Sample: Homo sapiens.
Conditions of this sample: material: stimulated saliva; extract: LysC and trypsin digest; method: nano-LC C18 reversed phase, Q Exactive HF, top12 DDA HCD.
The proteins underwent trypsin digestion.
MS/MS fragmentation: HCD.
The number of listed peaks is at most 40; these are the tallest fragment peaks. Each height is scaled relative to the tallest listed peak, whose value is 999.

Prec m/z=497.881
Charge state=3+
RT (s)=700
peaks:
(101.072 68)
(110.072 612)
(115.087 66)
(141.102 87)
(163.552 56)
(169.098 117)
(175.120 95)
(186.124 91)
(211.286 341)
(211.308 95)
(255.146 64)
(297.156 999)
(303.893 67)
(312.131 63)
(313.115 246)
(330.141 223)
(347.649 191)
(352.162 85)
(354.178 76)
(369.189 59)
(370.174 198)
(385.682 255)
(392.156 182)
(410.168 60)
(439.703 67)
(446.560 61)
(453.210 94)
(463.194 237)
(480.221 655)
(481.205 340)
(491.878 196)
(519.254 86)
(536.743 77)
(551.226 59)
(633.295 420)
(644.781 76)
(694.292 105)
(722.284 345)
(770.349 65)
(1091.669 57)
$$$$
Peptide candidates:
#1 (pyro)-QDRDSHHNQSER, 90%
Mods: cyclisation to pyroglutamate on the N-terminus
Calculated mass: 1490.6247 Da
Backbone bonds with an ion: 5 of 11
Protein: Repetin (RPTN, Q6XPR3)
Location: 176-187
Protein's organism: Homo sapiens
Neutral mass: 1490.621 Da
Stretches of unproven order: Q1-H6, S10-E11
Identified fragments: y1 +R at 175.120 | y4 +QSE at 519.254 | y5 +N at 633.295 | y6 +H at 770.349 | y6^2+ at 385.682 | b6 at 722.284 | b9^2+ +HNQ at 551.226 | a6 at 694.292 | precursor-H2O^3+ at 491.878 | int(NQS-H2O) at 312.131 | int(NQS) at 330.141 | immonium Q at 101.072 | immonium H at 110.072